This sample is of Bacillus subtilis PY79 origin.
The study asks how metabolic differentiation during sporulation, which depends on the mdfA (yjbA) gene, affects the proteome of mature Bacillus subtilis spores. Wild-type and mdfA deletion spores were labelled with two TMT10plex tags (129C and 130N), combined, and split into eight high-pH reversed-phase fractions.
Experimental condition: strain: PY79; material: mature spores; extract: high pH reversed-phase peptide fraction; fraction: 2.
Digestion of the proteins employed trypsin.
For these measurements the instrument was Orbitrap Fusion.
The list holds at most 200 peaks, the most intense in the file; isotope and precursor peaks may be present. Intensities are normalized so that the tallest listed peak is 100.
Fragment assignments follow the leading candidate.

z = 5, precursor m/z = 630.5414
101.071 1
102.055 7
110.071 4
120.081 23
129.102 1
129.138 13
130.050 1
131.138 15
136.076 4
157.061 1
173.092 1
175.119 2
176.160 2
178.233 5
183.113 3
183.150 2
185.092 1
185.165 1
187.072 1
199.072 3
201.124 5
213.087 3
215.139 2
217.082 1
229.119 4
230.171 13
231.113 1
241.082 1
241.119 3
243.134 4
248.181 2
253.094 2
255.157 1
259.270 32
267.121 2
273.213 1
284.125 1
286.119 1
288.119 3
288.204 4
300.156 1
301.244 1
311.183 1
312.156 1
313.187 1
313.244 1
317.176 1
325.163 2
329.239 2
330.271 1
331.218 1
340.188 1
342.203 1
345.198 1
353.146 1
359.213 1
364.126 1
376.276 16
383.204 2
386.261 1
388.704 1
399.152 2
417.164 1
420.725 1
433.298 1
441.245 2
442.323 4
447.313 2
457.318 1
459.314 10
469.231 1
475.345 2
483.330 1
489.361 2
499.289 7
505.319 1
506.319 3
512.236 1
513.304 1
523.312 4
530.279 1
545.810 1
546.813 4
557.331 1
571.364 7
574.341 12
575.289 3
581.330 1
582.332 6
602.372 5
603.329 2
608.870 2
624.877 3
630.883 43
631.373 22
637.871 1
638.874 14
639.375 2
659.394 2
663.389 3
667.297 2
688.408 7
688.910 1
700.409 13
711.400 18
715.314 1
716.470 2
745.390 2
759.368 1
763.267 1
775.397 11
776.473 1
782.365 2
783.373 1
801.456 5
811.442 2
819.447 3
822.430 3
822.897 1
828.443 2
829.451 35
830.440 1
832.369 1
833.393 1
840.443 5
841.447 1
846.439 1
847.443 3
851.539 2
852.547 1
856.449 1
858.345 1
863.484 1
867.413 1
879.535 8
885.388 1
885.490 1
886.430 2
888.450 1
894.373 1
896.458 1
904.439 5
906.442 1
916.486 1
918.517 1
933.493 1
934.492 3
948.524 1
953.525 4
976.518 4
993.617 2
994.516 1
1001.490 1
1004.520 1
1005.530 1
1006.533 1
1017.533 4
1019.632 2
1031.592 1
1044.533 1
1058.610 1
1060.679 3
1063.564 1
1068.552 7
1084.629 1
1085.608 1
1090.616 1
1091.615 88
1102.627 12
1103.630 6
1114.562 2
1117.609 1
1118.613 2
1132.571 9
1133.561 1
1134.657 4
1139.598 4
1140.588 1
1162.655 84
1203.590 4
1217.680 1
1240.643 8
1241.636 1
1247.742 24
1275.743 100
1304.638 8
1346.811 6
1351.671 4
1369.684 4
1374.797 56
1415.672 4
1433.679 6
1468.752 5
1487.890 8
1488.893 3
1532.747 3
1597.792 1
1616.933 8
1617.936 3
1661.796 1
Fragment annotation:
376.276,y1 +K[TMT6plex]
523.312,y2 +M[Oxidation]
775.397,y4 +HD
904.439,y5 +E
1017.533,y6 +L
1203.590,y8 +AD
1304.638,y9 +T
1433.679,y10 +E
1532.747,y11 +V
1661.796,y12 +E
359.213,b1 +[TMT6plex]-E
716.470,b2 +K[TMT6plex]
879.535,b3 +Y
1091.615,b5 +PD
1162.655,b6 +A
1275.743,b7 +L
1374.797,b8 +V
1487.890,b9 +I
1616.933,b10 +E
459.314,y2-CH4SO
574.341,y3-CH4SO
711.400,y4-CH4SO
840.443,y5-CH4SO
886.430,y5-H2O
953.525,y6-CH4SO
1068.552,y7-CH4SO
1139.598,y8-CH4SO
1240.643,y9-CH4SO
1369.684,y10-CH4SO
1415.672,y10-H2O
1468.752,y11-CH4SO
1597.792,y12-CH4SO
331.218,a1
851.539,a3
1134.657,a6
1247.742,a7
1346.811,a8
173.092,int(TA)
185.092,int(PD-CO)
187.072,int(DA)
201.124,int(EV-CO)
213.087,int(PD)
215.139,int(IE-CO)
229.119,int(EV)
243.134,int(IE)
253.094,int(HD)
284.125,int(PDA)
288.119,int(TAD)
300.156,int(DAL)
342.203,int(VIE)
417.164,int(ETAD)
102.055,imm. E
110.071,imm. H
136.076,imm. Y
230.171,cleaved tag
129.138,reporter
131.138,reporter
841.447,y5-CH4SO isotope
852.547,a3 isotope
1241.636,y9-CH4SO isotope
1488.893,b9 isotope
1617.936,b10 isotope
Match: [TMT6plex]-EK[TMT6plex]YPDALVIEVETADLEHDM[Oxidation]K[TMT6plex], probability 0.99
Elemental formula: C131[13C]12H229N28[15N]3O45S
Monoisotopic mass: 3147.6618 Da
Precursor mass error: +2.8 ppm
Backbone bonds with an ion: 17 of 20
Protein match: Regulator of sigma-W protease RasP (rasP, O31754)
Order taken from the database: P4-D5, A14-D15, H18-D19